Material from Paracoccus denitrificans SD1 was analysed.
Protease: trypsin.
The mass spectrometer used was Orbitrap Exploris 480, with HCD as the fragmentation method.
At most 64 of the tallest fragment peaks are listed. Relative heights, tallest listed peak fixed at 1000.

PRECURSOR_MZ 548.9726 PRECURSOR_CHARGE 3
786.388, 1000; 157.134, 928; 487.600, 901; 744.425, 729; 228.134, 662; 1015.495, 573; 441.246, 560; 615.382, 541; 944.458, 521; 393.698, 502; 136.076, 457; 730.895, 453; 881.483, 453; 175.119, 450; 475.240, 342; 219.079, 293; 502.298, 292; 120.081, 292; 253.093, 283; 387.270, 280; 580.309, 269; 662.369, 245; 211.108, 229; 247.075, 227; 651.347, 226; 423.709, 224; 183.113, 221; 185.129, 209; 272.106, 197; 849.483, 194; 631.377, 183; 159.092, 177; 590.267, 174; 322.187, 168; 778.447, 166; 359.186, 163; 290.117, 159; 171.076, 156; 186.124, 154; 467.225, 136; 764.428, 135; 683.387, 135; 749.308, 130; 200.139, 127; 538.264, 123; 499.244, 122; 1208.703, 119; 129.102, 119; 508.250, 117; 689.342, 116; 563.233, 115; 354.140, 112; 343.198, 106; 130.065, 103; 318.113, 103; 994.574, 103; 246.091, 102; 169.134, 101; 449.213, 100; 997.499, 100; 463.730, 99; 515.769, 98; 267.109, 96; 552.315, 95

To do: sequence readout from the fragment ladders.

From precursor m/z 548.9726 and charge 3+, the neutral mass comes to 1643.896 Da.

y ions, from the C-terminus, starting at water plus a proton (19.018):
y1 175.119: +156.101 = R
y3 387.270: +212.151 = a gap consistent with L/I + V
y4 502.298: +115.028 = D
y5 615.382: +113.084 = L/I
y6 744.425: +129.043 = E
y7 881.483: +137.058 = H
y8 994.574: +113.091 = L/I
y10 1208.703: +214.129 = a gap consistent with L/I + T
Gap between the last y ion and the whole peptide (MH+): 436.20 = residues not identified by this step

From the N-terminus, the b series, with one proton (1.007) as its origin:
b2 185.129: +184.122 = a gap consistent with A + L/I
b3 322.187: +137.058 = H
b5 538.264: +216.077 = a gap consistent with C + L/I, or D + T, or E + S
b6 651.347: +113.083 = L/I
b7 764.428: +113.081 = L/I

The complement of y 1208.703 lies 115.02 from b 322.187: D
The complement of y 1208.703 lies 101.06 from b 538.264: T

That gives [184.122]HDTLLHELD[212.151]R; these steps do not settle the rest. Read L as L or I.

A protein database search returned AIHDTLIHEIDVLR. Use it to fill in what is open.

- AI: calculated 184.121, observed 184.122
- VL: calculated 212.152, observed 212.151
The whole peptide comes to 1643.900 Da, against 1643.896 measured.

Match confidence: secure, 99%
Assigned peaks: 175.119 is y1+ +R, 387.270 is y3+ +VL, 502.298 is y4+ +D, 615.382 is y5+ +I, 744.425 is y6+ +E, 881.483 is y7+ +H, 441.246 is y7++, 994.574 is y8+ +I, 1208.703 is y10+ +TL, 662.369 is y11++ +D, 730.895 is y12++ +H, 487.600 is y12+++, 185.129 is b2+ +AI, 322.187 is b3+ +H, 538.264 is b5+ +DT, 651.347 is b6+ +L, 764.428 is b7+ +I, 515.769 is b9++ +HE, 157.134 is a2+, 354.140 is internal HDT, 467.225 is internal IHDT